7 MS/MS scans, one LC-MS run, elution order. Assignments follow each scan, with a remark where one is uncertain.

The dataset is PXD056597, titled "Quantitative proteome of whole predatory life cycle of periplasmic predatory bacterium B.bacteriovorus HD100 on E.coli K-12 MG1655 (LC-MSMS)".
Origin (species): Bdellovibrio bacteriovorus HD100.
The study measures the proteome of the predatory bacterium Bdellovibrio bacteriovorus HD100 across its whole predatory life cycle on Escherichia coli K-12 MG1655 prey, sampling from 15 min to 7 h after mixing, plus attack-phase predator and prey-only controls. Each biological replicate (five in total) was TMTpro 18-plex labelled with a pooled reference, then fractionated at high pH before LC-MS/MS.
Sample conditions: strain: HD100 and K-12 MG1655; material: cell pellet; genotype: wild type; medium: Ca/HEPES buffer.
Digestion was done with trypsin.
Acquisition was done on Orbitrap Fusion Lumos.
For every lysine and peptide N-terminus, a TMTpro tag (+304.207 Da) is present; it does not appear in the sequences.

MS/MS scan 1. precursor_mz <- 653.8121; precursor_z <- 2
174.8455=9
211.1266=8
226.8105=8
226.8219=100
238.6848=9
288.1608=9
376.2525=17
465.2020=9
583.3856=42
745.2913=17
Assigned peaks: none
Top candidate: no reliable match

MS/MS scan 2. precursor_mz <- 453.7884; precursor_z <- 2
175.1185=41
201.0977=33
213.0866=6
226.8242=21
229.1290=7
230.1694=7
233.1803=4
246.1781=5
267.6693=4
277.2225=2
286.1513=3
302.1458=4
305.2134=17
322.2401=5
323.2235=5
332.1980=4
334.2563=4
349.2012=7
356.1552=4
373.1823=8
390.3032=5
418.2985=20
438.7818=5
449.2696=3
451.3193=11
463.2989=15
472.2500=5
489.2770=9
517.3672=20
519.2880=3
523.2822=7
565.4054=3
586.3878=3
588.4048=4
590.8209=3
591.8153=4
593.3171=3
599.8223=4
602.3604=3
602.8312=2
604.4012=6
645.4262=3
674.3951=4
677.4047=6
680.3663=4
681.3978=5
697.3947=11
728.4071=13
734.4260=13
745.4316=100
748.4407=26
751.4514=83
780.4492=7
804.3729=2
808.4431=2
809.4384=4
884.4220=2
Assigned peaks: none
Top candidate: unknown

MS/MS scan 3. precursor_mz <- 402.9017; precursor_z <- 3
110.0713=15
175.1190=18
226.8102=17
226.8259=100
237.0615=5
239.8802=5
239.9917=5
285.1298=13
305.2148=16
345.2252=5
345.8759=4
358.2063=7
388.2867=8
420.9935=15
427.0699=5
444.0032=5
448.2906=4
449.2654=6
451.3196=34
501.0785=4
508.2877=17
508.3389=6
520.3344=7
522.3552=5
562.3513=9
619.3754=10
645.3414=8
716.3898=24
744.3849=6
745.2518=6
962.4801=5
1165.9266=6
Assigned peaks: 175.12 y1, 345.23 y3, 508.29 y4, 645.34 y5, 449.27 b2, 562.35 b3, 110.07 immonium H, 305.21 whole tag
Top candidate: SGLHYAVR
Confidence in the match: probable, 90%
Calculated mass: 1205.6841 Da; Error: -0.7 ppm; Matched intensity: 24%; Protein's organism: Bdellovibrio bacteriovorus

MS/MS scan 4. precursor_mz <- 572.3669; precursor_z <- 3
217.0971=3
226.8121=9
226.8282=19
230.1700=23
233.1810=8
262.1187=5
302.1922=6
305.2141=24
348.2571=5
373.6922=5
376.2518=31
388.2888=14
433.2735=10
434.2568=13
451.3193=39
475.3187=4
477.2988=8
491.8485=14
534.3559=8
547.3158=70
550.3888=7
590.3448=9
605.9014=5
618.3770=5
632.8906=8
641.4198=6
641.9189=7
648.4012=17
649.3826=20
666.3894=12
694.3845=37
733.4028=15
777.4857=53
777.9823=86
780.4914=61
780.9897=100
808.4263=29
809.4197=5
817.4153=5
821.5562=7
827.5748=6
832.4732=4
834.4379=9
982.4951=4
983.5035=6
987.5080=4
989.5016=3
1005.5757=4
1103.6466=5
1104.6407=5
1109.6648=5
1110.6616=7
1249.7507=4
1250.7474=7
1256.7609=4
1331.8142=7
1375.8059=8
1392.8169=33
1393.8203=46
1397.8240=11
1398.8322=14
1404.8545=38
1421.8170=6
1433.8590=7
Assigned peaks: 451.32 y1, 550.39 y2, 491.85 y3²⁺, 605.90 y5²⁺, 641.42 y6²⁺, 434.26 b1, 618.38 b3, 733.40 b4, 632.89 b6²⁺, 477.30 a2, 305.21 whole tag, 641.92 y6²⁺ iso1
Top candidate: EALDKVK
Confidence in the match: probable, 90%
Calculated mass: 1714.0811 Da; Error: -1.3 ppm; Matched intensity: 14%; Protein's organism: Bdellovibrio bacteriovorus

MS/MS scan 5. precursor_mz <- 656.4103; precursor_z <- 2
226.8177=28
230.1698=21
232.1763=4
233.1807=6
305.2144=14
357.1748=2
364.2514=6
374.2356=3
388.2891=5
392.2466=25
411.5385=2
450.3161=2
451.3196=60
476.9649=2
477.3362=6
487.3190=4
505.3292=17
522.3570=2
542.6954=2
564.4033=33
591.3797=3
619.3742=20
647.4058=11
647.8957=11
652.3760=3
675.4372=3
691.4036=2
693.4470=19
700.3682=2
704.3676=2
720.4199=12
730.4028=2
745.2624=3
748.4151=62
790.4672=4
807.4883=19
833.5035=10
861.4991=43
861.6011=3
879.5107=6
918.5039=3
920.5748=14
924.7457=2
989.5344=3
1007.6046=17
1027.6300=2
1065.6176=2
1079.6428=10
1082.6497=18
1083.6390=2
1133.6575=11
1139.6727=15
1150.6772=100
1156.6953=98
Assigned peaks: none
Top candidate: unknown

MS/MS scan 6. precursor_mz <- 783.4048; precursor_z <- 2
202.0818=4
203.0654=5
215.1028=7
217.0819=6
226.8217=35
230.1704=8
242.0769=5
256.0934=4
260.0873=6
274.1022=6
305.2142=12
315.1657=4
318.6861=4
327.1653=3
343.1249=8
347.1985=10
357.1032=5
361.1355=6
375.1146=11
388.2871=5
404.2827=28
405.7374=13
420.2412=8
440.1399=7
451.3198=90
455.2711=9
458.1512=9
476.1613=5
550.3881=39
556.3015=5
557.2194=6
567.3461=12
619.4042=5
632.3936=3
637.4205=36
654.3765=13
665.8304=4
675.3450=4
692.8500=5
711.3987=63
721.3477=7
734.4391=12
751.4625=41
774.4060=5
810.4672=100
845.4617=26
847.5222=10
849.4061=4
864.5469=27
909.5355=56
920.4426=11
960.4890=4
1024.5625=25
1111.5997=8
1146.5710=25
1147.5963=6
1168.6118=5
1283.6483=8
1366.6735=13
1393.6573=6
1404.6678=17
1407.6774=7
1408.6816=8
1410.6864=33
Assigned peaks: 845.46 y8, 960.49 y9, 1146.57 y10, 420.24 b1, 721.35 b3, 849.41 b5, 920.44 b6, 774.41 precursor-H2O²⁺, 305.21 whole tag
Top candidate: DWDAGALTAWR
Confidence in the match: favoured, 70%
Not ruled out: something unlisted [outside chance, 30%]

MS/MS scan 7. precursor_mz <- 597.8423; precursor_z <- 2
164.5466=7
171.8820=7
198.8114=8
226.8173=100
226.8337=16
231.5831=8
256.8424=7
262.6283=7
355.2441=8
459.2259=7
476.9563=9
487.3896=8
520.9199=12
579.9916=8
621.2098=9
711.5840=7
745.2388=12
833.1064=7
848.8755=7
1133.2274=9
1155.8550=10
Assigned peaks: none
Top candidate: unassigned